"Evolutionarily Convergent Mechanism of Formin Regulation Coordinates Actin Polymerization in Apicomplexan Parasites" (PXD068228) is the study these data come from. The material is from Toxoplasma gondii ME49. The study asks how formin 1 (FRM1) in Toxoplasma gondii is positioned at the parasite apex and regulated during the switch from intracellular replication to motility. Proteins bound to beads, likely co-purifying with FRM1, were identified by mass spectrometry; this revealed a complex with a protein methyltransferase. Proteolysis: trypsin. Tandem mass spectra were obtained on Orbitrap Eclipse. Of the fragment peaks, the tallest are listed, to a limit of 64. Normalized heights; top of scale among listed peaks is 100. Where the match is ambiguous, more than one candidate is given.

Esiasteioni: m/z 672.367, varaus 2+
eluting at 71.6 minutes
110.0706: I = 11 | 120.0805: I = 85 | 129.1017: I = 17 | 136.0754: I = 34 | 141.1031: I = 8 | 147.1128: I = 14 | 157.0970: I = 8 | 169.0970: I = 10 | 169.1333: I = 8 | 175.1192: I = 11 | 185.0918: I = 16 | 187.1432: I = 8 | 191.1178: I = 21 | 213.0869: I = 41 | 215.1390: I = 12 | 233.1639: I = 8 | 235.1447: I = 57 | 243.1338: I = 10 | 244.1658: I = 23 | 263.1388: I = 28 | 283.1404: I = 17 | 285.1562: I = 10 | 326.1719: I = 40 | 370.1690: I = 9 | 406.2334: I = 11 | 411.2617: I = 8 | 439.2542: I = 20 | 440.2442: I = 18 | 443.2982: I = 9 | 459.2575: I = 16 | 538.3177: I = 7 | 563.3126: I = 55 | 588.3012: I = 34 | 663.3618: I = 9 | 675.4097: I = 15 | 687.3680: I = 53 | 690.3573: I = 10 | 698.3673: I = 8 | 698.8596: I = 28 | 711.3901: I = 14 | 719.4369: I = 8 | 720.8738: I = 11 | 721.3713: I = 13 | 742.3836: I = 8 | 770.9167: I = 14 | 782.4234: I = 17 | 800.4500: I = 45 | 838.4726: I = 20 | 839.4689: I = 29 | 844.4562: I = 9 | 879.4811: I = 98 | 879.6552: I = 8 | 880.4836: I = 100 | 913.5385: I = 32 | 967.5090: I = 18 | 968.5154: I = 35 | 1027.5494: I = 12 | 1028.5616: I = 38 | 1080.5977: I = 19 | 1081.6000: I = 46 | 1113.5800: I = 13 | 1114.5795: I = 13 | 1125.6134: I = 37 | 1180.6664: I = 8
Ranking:
- FAPDLLVEGSAPK: near certain, 99%
Modified residues: none
Formula: C62H98N14O19
Theoretical neutral mass: 1342.7133 Da
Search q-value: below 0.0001
Source protein: WD domain, G-beta repeat-containing protein (TGME49_248290, S8G9M5)
Location: 481-493
Species: Toxoplasma gondii
Observed mass: 1342.719 Da
Peak identities:
120.0805,F immonium
129.1017,y1-H2O+
147.1128,y1+
191.1178,a2+
244.1658,y2+
326.1719,internal PDL
439.2542,internal PDLL
459.2575,y5+
563.3126,y11++
588.3012,y6+
663.3618,parent-H2O++
687.3680,y7+
800.4500,y8+
913.5385,y9+
1028.5616,y10+
1125.6134,y11+
Likely co-fragmented peptide: YVIEYGVLTGTK [z=2] - b2+ 263.1388, y4+ 406.2334, y8+ 838.4726, y9+ 967.5090, y10+ 1080.5977